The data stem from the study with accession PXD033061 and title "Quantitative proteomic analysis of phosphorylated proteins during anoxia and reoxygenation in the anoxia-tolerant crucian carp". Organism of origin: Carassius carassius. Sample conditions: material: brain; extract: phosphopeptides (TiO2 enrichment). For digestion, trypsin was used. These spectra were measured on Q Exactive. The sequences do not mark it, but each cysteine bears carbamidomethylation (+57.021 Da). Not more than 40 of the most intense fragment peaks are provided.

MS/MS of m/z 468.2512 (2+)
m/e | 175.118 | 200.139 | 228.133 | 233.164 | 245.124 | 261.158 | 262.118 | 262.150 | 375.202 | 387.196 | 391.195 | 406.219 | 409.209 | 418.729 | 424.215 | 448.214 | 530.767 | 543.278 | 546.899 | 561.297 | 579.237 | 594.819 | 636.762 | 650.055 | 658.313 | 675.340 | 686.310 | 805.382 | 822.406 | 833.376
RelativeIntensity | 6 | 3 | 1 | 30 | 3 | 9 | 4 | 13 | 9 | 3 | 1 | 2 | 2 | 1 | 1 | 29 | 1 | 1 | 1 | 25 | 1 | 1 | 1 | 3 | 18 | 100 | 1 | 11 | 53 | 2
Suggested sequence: IFNLGESR - near certain, 99%
PTMs: none
Molecular formula: C41H66N12O13
Monoisotopic mass: 934.4872 Da
Error: +0.7 ppm
Neutral mass: 934.488 Da
Order not shown by the fragments: none
Explained peaks: 175.118 = y1; 200.139 = NL-CO internal; 228.133 = NL internal; 233.164 = a2; 245.124 = y2-NH3; 261.158 = b2; 262.118 = FN internal; 262.150 = y2; 375.202 = b3; 391.195 = y3; 448.214 = y4; 561.297 = y5; 658.313 = y6-NH3; 675.340 = y6; 805.382 = y7-NH3; 822.406 = y7